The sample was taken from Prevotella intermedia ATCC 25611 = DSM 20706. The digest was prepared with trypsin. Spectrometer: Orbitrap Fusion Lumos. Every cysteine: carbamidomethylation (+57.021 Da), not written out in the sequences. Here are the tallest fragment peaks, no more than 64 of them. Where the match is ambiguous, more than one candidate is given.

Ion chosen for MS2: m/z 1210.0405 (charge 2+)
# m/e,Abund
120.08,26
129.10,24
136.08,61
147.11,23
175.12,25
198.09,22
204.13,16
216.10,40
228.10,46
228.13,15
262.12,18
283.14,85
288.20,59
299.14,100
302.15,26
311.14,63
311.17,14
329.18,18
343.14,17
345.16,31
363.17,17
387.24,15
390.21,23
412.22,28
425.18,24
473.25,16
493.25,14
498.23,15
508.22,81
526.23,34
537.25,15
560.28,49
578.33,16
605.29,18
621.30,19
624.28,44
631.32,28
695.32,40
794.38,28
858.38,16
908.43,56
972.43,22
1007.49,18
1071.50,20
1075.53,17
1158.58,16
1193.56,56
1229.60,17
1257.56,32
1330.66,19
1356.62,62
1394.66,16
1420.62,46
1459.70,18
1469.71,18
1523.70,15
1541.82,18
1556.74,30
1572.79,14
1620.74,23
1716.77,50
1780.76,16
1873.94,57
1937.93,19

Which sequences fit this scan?
YFNTICSIYGEVNYASM[Oxidation]GWK [99%]

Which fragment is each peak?
- imm F, 120.08
- y1-H2O, 129.10
- imm Y, 136.08
- y1, 147.11
- a2, 283.14
- b2, 311.14
- internal NTI-H2O, 311.17
- internal NTI, 329.18
- internal FNT-H2O, 345.16
- internal FNT, 363.17
- y3, 390.21
- b3, 425.18
- y4-CH4SO, 473.25
- a4, 498.23
- b4-H2O, 508.22
- b4, 526.23
- y4, 537.25
- y5-CH4SO, 560.28
- b5-H2O, 621.30
- y5, 624.28
- y6-CH4SO, 631.32
- y6, 695.32
- y7-CH4SO, 794.38
- y7, 858.38
- y8-CH4SO, 908.43
- y8, 972.43
- y9-CH4SO, 1007.49
- y9, 1071.50
- y11-CH4SO, 1193.56
- y11, 1257.56
- y12-CH4SO, 1356.62
- y12, 1420.62
- y13-CH4SO, 1469.71
- y14-CH4SO, 1556.74
- y14, 1620.74
- y15-CH4SO, 1716.77
- y15, 1780.76

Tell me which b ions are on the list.
b2, b3 and b4.

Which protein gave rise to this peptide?
Outer membrane protein beta-barrel domain-containing protein (CTM62_09130, A0A2D3L8H4), residues 68 to 87; it is shared, with other genes numbering 11.

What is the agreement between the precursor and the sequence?
Compared with the calculated m/z (1210.0403), the error amounts to +0.2 ppm.

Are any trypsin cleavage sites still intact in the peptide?
Count: 0.